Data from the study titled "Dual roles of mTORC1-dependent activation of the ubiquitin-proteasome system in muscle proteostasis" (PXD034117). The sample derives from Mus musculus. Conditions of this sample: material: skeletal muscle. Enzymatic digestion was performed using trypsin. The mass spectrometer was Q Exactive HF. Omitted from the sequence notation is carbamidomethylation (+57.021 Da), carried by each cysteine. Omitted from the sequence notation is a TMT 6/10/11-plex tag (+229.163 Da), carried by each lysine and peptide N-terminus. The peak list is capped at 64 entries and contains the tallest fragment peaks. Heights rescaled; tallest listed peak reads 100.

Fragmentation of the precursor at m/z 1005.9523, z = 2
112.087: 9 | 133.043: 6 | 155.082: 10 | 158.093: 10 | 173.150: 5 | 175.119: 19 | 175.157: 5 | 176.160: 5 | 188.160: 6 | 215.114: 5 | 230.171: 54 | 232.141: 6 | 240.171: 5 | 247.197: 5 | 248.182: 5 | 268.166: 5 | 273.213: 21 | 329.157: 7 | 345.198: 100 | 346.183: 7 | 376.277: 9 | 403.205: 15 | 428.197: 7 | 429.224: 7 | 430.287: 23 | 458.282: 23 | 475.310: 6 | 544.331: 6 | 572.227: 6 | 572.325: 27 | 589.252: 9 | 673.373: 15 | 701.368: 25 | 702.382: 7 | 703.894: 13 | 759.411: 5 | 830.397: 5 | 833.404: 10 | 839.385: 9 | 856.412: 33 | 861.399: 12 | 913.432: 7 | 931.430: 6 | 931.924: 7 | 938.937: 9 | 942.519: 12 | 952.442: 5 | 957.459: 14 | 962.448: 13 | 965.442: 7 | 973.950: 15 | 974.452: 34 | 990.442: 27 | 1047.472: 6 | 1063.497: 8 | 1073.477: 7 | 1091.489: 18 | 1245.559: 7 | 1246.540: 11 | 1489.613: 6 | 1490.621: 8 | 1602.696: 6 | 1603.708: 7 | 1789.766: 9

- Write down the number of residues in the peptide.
  Residues: 15.

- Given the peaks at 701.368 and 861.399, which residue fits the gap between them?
  That is a gap of 160.031, so it matches cysteine (C) with carbamidomethylation (residue mass 160.031).

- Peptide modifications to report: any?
  Yes. To report: oxidation on M12.

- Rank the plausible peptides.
  DINECETPGICM[Oxidation]NGR (confidence 99%)

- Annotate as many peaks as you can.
  175.119 y(1) +R, 232.141 y(2) +G, 346.183 y(3) +N, 345.198 b(1) +D, 458.282 b(2) +I, 572.325 b(3) +N, 701.368 b(4) +E, 861.399 b(5) +C, 990.442 b(6) +E, 1091.489 b(7) +T, 1245.559 b(9) +PG, 158.093 y(1)-NH3, 215.114 y(2)-NH3, 329.157 y(3)-NH3, 429.224 y(4)-CH4SO, 589.252 y(5)-CH4SO, 856.412 y(8)-CH4SO, 957.459 y(9)-CH4SO, 1246.540 y(11)-CH4SO, 1489.613 y(13)-CH4SO, 1602.696 y(14)-CH4SO, 1073.477 b(7)-H2O, 430.287 a(2), 544.331 a(3), 673.373 a(4), 833.404 a(5), 962.448 a(6), 1063.497 a(7), 973.950 precursor-CH4SO²⁺, 155.082 int(PG), 268.166 int(PGI), 428.197 int(PGIC), 112.087 R-NH3 immonium, 133.043 C(cam) immonium, 230.171 whole tag, 974.452 precursor-CH4SO²⁺ 13C, 1490.621 y(13)-CH4SO 13C, 1603.708 y(14)-CH4SO 13C